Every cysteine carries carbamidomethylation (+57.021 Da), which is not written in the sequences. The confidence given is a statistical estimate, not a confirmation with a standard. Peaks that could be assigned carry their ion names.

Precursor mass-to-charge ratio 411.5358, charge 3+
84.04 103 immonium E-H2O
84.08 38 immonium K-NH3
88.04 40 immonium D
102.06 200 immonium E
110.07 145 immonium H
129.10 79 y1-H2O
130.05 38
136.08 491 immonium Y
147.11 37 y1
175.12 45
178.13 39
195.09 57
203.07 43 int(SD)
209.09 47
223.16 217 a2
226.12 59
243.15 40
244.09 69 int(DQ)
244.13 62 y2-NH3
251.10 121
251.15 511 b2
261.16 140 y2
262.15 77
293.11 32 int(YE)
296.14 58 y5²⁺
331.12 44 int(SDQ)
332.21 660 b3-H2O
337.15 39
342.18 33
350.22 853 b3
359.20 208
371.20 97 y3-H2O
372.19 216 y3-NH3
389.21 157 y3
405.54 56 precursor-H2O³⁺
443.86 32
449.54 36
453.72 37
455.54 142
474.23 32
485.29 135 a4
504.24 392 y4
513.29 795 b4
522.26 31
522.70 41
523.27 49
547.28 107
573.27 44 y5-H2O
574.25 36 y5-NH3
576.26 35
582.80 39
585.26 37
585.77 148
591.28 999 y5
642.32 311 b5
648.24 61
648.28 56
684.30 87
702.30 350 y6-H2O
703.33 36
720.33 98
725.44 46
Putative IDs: {"HLVYESDQNK": "firm, 99%"}
PTMs: none
Molecular formula: C53H81N15O19
Mass error: +1.8 ppm
Share of listed intensity explained: 79%
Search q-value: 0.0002
Species: Homo sapiens

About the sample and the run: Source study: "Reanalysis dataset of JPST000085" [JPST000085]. Sampled organism(s): Homo sapiens. Deep single-shot proteome profiling of a human induced pluripotent stem cell line using a two-meter monolithic silica C18 capillary column without prefractionation. There are no experimental groups; runs appear to be repeated analyses of three samples. Digest: trypsin. Spectra were acquired on TripleTOF 5600.